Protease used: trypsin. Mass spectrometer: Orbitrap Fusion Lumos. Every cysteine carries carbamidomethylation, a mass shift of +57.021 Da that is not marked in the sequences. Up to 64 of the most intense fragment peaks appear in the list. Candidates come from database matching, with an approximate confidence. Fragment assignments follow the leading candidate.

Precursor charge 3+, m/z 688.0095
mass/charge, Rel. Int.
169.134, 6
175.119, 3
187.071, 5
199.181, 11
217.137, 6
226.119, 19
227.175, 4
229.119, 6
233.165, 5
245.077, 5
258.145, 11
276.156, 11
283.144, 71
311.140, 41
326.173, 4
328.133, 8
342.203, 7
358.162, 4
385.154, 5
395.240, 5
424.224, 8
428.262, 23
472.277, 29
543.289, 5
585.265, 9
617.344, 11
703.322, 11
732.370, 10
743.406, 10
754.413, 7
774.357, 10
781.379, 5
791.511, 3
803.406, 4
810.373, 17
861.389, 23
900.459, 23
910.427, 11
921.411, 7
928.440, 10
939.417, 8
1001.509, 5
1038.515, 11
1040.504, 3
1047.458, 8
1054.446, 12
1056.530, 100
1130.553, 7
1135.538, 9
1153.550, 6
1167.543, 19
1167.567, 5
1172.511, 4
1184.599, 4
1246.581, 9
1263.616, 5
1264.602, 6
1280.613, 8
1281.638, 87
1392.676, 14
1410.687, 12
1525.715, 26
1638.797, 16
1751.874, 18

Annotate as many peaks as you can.
internal LI-CO 199.181, internal PQ 226.119, internal LI 227.175, internal ID 229.119, internal DE 245.077, y2-H2O 258.145, y2 276.156, a2 283.144, b2 311.140, internal PVE 326.173, internal LID 342.203, internal IDE 358.162, b3 424.224, y4 472.277, internal PTDRD 585.265, y6 743.406, b6 781.379, y9-H2O 1038.515, y9 1056.530, y10-NH3 1167.567, y10 1184.599, y11 1281.638, y12-H2O 1392.676, y12 1410.687, y13 1525.715, y14 1638.797, y15 1751.874

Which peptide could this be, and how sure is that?
YFLIDEPQPTDRDPVEK
Estimated probability: 0.99

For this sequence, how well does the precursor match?
Using the theoretical m/z of 688.0091, one obtains an error of +0.6 ppm.

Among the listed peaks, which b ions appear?
b2, b3 and b6.

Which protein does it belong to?
VOC domain-containing protein (g.31381, A0A1B6G0D8, Cuerna arida), residues 80 to 96.

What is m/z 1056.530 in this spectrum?
The identity of the m/z 1056.530 peak is y9: the last 9 residues (PTDRDPVEK), charge 1+.